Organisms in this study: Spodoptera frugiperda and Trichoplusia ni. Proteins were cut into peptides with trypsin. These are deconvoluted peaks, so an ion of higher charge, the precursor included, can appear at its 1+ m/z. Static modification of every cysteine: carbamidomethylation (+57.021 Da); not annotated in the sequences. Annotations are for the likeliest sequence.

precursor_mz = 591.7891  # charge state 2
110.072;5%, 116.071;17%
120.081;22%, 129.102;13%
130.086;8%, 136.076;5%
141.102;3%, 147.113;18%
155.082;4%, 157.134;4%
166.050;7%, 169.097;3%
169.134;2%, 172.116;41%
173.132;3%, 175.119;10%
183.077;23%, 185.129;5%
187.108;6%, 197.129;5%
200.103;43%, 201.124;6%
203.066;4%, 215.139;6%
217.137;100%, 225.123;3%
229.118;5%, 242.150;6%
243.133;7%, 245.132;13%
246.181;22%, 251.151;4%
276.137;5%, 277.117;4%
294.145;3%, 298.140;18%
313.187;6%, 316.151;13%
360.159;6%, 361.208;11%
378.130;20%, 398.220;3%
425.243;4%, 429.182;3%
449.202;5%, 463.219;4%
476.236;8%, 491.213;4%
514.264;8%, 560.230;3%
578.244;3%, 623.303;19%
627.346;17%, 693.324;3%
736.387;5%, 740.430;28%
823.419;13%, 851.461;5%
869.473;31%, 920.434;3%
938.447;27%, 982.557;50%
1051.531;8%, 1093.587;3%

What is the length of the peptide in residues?
10 residues.

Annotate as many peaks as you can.
120.081 -> Imm-F, 129.102 -> y1-H2O, 130.086 -> y1-NH3, 147.113 -> y1, 217.137 -> a2, 245.132 -> b2, 246.181 -> y2, 298.140 -> LDS-H2O internal, 316.151 -> LDS internal, 360.159 -> b3, 361.208 -> y3, 378.130 -> FDD internal, 429.182 -> b4-H2O, 463.219 -> DSIF internal, 476.236 -> y4, 491.213 -> IFDD internal, 623.303 -> y5, 736.387 -> y6, 823.419 -> y7, 920.434 -> y8-H2O, 938.447 -> y8, 1051.531 -> y9

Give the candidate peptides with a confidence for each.
MLDSIFDDVK
Conf.: almost certain

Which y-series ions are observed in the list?
y1, y2, y3, y4, y5, y6, y7, y8 and y9.

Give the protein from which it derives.
Signal peptidase complex catalytic subunit SEC11 (LOC118268163, A0A9R0D330, Spodoptera frugiperda), residues 1 to 10 (not unique: other genes encoding it, 1).